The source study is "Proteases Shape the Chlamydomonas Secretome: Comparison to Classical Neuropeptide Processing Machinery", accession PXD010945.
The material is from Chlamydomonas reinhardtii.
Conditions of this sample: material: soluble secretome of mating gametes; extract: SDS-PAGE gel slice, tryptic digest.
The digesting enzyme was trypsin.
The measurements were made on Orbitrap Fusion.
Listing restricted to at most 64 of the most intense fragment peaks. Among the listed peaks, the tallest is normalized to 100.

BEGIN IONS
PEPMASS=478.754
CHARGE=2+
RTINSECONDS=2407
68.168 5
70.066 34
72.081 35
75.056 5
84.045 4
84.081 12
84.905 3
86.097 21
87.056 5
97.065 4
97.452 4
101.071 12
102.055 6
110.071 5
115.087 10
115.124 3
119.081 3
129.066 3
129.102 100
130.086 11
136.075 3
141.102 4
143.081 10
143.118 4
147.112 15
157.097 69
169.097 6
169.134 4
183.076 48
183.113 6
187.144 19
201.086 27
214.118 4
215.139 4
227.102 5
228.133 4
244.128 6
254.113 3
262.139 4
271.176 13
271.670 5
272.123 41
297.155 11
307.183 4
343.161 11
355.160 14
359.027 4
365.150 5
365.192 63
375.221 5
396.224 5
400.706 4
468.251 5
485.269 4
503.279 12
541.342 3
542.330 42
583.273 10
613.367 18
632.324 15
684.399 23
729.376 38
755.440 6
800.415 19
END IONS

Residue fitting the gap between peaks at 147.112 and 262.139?
The gap is 115.027, which matches aspartate (D), residue mass 115.027.

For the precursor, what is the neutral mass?
The m/z less the proton mass (1.00728), all multiplied by 2, is 955.493 Da.

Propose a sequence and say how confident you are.
GVAPEQLDK (prob. 99%)

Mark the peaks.
70.066 is imm(P); 72.081 is imm(V); 84.045 is imm(E-H2O); 84.081 is imm(K-NH3); 86.097 is imm(L/I); 101.071 is imm(Q); 102.055 is imm(E); 129.102 is a2; 130.086 is y1-NH3; 141.102 is internal-AP-CO; 147.112 is y1; 157.097 is b2; 169.097 is internal-AP; 227.102 is internal-PE; 228.133 is b3; 244.128 is y2-H2O; 262.139 is y2; 355.160 is internal-PEQ; 365.192 is y6²⁺; 375.221 is y3; 400.706 is y7²⁺; 485.269 is y4-H2O; 503.279 is y4; 583.273 is internal-PEQLD; 632.324 is y5; 729.376 is y6; 800.415 is y7

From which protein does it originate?
Galactokinase (CHLRE_17g732300v5, A0A2K3CR25), residues 189 to 197.

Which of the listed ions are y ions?
y1, y2, y3, y4, y5, y6 and y7.

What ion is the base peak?
Ion: a2. m/z: 129.102. Corresponds to the first 2 residues (GV), charge 1+, minus CO.

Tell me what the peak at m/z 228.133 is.
The peak at m/z 228.133 belongs to b3, i.e. the first 3 residues (GVA), charge 1+.